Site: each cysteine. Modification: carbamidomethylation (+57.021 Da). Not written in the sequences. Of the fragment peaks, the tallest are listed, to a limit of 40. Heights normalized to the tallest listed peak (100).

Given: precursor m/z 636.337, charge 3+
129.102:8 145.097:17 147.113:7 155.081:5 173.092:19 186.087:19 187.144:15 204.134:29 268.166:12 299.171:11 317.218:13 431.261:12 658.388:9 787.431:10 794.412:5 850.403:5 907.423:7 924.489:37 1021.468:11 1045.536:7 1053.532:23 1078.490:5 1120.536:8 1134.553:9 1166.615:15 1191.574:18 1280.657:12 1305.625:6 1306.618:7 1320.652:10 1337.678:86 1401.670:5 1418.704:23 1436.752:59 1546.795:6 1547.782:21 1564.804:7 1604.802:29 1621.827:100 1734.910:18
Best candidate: ATIGQVGNLEHENINIGK
Confidence in the match: 0.99
Modified residues: none
Calculated mass: 1905.9908 Da
Matched intensity: 82%
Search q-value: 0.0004
Measured neutral mass: 1905.989 Da
Order not fixed by the main ion series: A1-T2, N13-I14
Interpreted peaks:
129.102: y(1)-18
145.097: a(2)
147.113: y(1)
155.081: b(2)-18
173.092: b(2)
186.087: internal GQ
204.134: y(2)
268.166: b(3)-18
299.171: internal IGQ
317.218: y(3)
431.261: y(4)
658.388: y(6)
787.431: y(7)
924.489: y(8)
1053.532: y(9)
1166.615: y(10)
1280.657: y(11)
1320.652: y(12)-17
1337.678: y(12)
1436.752: y(13)
1546.795: y(14)-18
1547.782: y(14)-17
1564.804: y(14)
1604.802: y(15)-17
1621.827: y(15)
1734.910: y(16)

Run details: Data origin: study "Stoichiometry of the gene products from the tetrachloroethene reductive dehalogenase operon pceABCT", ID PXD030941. Proteolysis was carried out with trypsin. Data acquired on Orbitrap Exploris 480.